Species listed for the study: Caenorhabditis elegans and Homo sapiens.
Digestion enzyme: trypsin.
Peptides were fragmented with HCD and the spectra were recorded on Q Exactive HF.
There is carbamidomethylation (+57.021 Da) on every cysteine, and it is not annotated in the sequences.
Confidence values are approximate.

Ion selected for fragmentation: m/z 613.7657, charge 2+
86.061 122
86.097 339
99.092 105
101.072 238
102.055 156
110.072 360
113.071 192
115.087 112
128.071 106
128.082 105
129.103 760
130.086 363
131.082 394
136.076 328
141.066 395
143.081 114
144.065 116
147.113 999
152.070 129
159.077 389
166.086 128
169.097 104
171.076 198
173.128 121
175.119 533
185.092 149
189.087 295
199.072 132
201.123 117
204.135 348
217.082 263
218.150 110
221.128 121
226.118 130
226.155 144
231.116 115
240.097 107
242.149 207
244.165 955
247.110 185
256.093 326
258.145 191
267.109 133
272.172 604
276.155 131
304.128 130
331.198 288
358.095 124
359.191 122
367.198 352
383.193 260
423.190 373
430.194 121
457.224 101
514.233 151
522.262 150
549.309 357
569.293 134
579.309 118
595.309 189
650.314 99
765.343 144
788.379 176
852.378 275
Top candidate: GTDTSDQVM[Oxidation]EK
Reliability: 99%
Modifications: oxidation on M9
Chemical formula: C47H79N13O23S
Mass error: +2.9 ppm
Backbone bonds with an ion: 8 of 10
Taxon: Caenorhabditis elegans
Neutral mass: 1225.517 Da
Order not shown by the fragments: G1-T2, D3-T4
Assignments: 147.113 (y_1+) | 276.155 (y_2+) | 423.190 (y_3+) | 522.262 (y_4+) | 650.314 (y_5+) | 765.343 (y_6+) | 852.378 (y_7+) | 159.077 (b_2+) | 129.103 (y_1-H2O+) | 130.086 (y_1-NH3+) | 258.145 (y_2-H2O+) | 359.191 (y_3-CH4SO+) | 788.379 (y_7-CH4SO+) | 141.066 (b_2-H2O+) | 256.093 (b_3-H2O+) | 131.082 (a_2+) | 430.194 (int. SDQV) | 101.072 (Q immonium) | 102.055 (E immonium)